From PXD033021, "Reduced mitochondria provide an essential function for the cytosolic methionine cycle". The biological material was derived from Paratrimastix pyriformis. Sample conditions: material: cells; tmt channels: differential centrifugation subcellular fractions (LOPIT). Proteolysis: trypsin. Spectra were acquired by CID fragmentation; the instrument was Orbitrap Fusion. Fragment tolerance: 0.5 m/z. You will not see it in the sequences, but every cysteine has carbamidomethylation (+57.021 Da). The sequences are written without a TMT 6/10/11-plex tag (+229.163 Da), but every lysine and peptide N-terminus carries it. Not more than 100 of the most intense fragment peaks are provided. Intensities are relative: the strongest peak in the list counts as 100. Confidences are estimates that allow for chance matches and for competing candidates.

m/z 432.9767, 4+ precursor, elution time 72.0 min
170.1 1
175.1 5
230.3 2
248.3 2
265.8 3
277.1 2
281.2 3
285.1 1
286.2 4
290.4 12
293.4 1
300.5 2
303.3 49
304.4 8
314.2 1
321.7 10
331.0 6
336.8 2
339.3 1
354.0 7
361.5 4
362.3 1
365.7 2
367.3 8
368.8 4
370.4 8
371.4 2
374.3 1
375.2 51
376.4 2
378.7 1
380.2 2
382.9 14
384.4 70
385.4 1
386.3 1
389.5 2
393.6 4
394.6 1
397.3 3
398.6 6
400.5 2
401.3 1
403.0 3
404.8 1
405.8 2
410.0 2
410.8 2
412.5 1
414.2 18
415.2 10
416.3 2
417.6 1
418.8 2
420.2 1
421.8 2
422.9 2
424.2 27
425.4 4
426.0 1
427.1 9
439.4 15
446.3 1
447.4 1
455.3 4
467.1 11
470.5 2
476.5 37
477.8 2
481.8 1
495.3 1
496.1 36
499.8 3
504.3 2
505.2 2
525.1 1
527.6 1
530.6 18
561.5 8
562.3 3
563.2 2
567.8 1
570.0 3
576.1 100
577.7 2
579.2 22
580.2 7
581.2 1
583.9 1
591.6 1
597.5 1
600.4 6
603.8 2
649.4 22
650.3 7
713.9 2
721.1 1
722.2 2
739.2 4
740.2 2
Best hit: HYPHLLCFEQR [very high]
PTMs: only the fixed ones
Calculated mass: 1727.8769 Da
Mass error: +0.5 ppm
Matched intensity: 62%
Cleavages seen: 9 of 10
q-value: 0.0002
From protein: VPS13-like middle region domain-containing protein (PAPYR_8520, A0ABQ8UDX8)
Protein positions: 447-457
Observed mass: 1727.878 Da
Order not fixed by the main ion series: P3-H4
Interpreted peaks: [(576.1, "b7(2+)"), (384.4, "b7(3+)"), (303.3, "y2"), (476.5, "b9(3+)"), (496.1, "b6(2+)"), (649.4, "b8(2+)"), (579.2, "y4"), (530.6, "b2"), (414.2, "y3-H2O"), (439.4, "b5(2+)"), (382.9, "b4(2+)"), (290.4, "y4(2+)"), (427.1, "y6(2+)"), (561.5, "y4-H2O"), (367.3, "b1"), (370.4, "y5(2+)"), (580.2, "y4 13C"), (600.4, "y9(2+)"), (175.1, "y1")]